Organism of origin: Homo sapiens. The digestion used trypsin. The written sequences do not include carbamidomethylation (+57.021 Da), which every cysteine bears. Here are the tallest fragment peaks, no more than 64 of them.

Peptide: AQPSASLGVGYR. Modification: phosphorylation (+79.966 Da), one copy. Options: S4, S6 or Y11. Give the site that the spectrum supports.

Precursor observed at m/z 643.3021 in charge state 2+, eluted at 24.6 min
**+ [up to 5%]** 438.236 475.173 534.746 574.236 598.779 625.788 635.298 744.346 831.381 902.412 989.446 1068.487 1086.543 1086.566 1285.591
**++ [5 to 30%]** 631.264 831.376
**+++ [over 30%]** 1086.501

With the modification at Y11, the peptide reads AQPSASLGVGY(ph)R. There is a fit between y3 at 475.173, y5 at 631.264 and y6 at 744.346 and Y11, and none between y3 at 475.173, y5 at 631.264 and y6 at 744.346 and S6. Take y5 at 631.264, y7 at 831.376 and y8 at 902.412: this evidence fits Y11 and not S4.

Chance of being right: 0.99
Peak labels: y3 = 475.173; y10-H2O++ = 534.746; y4 = 574.236; y11-H2O++ = 598.779; y5 = 631.264; y6 = 744.346; y7 = 831.376; y8 = 902.412; y9 = 989.446; y10-H2O = 1068.487; y10 = 1086.501; precursor = 1285.591